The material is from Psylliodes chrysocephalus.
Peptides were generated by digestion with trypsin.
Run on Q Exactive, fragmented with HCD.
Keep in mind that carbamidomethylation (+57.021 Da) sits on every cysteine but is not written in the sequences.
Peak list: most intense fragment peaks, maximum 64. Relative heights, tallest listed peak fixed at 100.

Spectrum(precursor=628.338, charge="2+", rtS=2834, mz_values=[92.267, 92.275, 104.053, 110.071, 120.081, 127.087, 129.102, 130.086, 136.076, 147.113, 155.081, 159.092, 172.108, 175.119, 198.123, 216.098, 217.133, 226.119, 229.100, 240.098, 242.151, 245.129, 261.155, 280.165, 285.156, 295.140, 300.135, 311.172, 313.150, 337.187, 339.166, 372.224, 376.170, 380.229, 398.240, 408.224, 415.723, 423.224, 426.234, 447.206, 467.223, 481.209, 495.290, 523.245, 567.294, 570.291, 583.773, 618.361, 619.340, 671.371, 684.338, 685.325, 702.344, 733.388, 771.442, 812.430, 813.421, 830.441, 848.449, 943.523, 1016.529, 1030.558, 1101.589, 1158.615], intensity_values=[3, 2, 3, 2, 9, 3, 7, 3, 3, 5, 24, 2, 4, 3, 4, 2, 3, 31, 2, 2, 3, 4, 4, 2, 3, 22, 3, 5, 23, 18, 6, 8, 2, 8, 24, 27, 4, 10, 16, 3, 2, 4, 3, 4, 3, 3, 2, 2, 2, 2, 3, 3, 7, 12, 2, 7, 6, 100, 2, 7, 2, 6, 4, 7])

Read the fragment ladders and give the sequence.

Neutral precursor mass: 1254.661 Da, from m/z 628.338 at charge 2+.

Stepping through the y ions from the C-terminus, beginning from water plus a proton (19.018):
y1 147.113: +128.095 = K
y2 261.155: +114.042 = N
y3 408.224: +147.069 = F
y ion 733.388: +325.164 = unidentified residues
y ion 830.441: +97.053 = P
y ion 943.523: +113.082 = L/I
y ion 1030.558: +87.035 = S
y ion 1101.589: +71.031 = A
y ion 1158.615: +57.026 = G
Spacing between the final y ion and MH+: 97.05 = P

The b ladder begins at 1.007 (a proton) and is read from the N-terminus:
b2 155.081: +154.074 = a gap that fits G + P (order open)
b3 226.119: +71.038 = A
b4 313.150: +87.031 = S
b5 426.234: +113.084 = L/I
b ion 848.449: +422.215 = unidentified residues
Subtracting water and the last b ion from MH+: 389.21 = unidentified residues

Combined: PGASLP[gap 325.164]FNK. These steps give only the mass of each gap. Leu and Ile weigh the same, so both are written L.

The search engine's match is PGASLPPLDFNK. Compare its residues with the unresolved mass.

PLD weighs 325.164, for the gap of 325.164.
Total: 1254.661 Da calculated, 1254.661 Da from the precursor.

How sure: secure
Assignments: imm. F = 120.081, a2 = 127.087, y1-H2O = 129.102, y1-NH3 = 130.086, y1 = 147.113, b2 = 155.081, a3 = 198.123, int. GAS = 216.098, b3 = 226.119, y2 = 261.155, a4 = 285.156, b4-H2O = 295.140, b4 = 313.150, a5 = 398.240, y3 = 408.224, y7++ = 415.723, int. PPLD = 423.224, b5 = 426.234, int. PPLDF = 570.291, int. PPLDFN = 684.338, y6 = 733.388, y7-H2O = 812.430, y7-NH3 = 813.421, y7 = 830.441, b9 = 848.449, y8 = 943.523, y9 = 1030.558, y10 = 1101.589, y11 = 1158.615